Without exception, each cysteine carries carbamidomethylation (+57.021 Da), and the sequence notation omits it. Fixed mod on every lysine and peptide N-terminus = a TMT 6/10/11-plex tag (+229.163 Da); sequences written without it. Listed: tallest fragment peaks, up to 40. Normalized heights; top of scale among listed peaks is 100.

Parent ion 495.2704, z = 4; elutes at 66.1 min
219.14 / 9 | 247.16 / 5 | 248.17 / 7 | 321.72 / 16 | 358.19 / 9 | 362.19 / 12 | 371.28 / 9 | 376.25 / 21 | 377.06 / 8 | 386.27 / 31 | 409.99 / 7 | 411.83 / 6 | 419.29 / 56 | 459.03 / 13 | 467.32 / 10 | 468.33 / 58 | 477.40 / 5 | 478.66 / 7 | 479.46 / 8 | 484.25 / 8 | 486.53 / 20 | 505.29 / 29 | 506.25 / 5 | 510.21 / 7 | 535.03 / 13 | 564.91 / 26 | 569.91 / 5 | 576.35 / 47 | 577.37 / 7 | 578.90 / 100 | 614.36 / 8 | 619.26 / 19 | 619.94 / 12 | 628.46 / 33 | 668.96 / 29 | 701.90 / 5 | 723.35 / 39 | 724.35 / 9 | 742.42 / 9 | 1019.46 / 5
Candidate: QHFVYDHVFAEK
Match confidence: 99%
Alternatives: none
PTMs: only the fixed ones
Elemental formula: C88[13C]8H138N20[15N]2O23
Calculated monoisotopic mass: 1977.0514 Da
Backbone bonds with an ion: 10 of 11
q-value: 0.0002
Protein match: Cerebellar degeneration-related protein 2 (CDR2, Q01850)
Residues: 169-180
Annotated peaks:
578.90  b7 2+
468.33  b9 3+
419.29  b8 3+
576.35  y3
723.35  y4
628.46  b8 2+
386.27  b7 3+
668.96  y9 2+
505.29  y2
376.25  y1
619.26  y8 2+ or b8-H2O 2+
321.72  b3 2+
535.03  b11 3+ or y11-H2O 3+
362.19  y4 2+ or b4-H2O 2+
467.32  a2
358.19  b1
742.42  y10 2+
371.28  b4 2+
614.36  a3
577.37  y3 13C
510.21  b6 2+
248.17  b2 2+
411.83  y5 2+
477.40  b2-H2O
1019.46  b6
701.90  b9 2+
506.25  y2 13C
569.91  b7-H2O 2+

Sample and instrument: Sample: Homo sapiens. Conditions of this sample: run type: fraction series; strain: Jurkat; material: cells; health: T-cell acute lymphoblastic leukemia cell line; time: 4 hours; tmt channels: vehicle (DMSO) x3, ALV1 1 µM, ALV2 1 µM; fraction: 5. Protease: trypsin. The measurements used Orbitrap Fusion Lumos as the mass spectrometer and CID for fragmentation. MS2 resolution: low (0.5 m/z tolerance).